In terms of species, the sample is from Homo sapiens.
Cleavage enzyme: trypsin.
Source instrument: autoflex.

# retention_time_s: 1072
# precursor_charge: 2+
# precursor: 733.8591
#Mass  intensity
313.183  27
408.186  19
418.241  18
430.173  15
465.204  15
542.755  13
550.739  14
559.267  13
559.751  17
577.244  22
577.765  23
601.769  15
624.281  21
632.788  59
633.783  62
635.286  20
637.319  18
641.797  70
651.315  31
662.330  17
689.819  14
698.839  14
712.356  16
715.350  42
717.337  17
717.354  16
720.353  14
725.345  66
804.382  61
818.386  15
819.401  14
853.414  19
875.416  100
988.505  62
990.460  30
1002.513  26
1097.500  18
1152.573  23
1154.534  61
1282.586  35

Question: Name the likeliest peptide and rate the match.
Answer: AIQGGTSHHLGQNF
Posterior probability: 0.99

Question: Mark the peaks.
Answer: 313.18 = b3, 408.19 = y3, 465.20 = y4, 577.77 = y11++, 632.79 = y12-H2O++, 641.80 = y12++, 651.32 = b13++, 689.82 = y13-NH3++, 715.35 = y6, 725.35 = p-NH3++, 1002.51 = b10, 1097.50 = y10, 1154.53 = y11, 1282.59 = y12

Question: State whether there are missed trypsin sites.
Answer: Zero missed sites.

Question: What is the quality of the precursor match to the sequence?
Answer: Using the theoretical m/z of 733.8604, one obtains an error of -1.8 ppm.

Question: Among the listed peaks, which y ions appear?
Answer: y3, y4, y6, y10, y11 and y12.